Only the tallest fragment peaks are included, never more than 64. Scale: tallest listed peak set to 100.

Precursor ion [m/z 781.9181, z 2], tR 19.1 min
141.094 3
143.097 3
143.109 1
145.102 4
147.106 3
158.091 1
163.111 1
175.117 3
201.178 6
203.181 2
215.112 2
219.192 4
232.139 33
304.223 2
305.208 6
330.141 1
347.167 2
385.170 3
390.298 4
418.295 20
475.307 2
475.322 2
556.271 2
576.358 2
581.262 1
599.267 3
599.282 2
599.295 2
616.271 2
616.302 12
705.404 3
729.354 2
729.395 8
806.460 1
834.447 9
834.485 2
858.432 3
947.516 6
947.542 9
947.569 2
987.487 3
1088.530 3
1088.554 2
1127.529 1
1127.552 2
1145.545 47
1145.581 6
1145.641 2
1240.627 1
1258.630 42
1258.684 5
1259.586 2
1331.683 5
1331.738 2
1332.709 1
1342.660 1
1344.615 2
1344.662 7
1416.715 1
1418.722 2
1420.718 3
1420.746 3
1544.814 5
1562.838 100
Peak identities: y1 +R 175.117, y2 +G 232.139, y3 +D 347.167, y6 +PTA 616.302, y7 +L 729.395, y8 +E 858.432, y9 +E 987.487, y10 +T 1088.530, y11 +G 1145.545, b1 +(+304.21)-I 418.295, b2 +G 475.322, b3 +T 576.358, b4 +E 705.404, b5 +E 834.447, b6 +L 947.542, b8 +PT 1145.641, b10 +AD 1331.683, y1-NH3 158.091, y2-NH3 215.112, y3-NH3 330.141, y6-NH3 599.282, y11-H2O 1127.529, a1 390.298, a5 806.460, parent 1562.838, int. PTAD 385.170
Best hit: (+304.21)-IGTEELPTADGR, probability 99%
Mods: an iTRAQ 8-plex tag on the N-terminus
Calculated monoisotopic mass: 1561.8255 Da
Bond coverage: 10 of 11
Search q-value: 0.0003
From protein: DNA/RNA-binding protein Alba (albA, A0A097QW21)
Position in protein: 66-77
Protein's organism: Thermococcus eurythermalis
Precursor neutral mass: 1561.822 Da
Order taken from the database: P7-T8

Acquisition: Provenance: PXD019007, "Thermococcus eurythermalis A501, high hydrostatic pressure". The sample under study is from Thermococcus eurythermalis. Cells lysed in urea/thiourea/CHAPS, reduced, alkylated, acetone precipitated, trypsin digested, 8-plex iTRAQ labelled, pooled, SCX fractionated into 20 fractions; nano-LC C18 35 min gradient, TripleTOF 5600 IDA. Experimental condition: strain: A501; material: cells; medium: Thermococcales rich medium; genome: CP008887-CP008888. The peptides result from digestion with trypsin. Source instrument: TripleTOF 5600.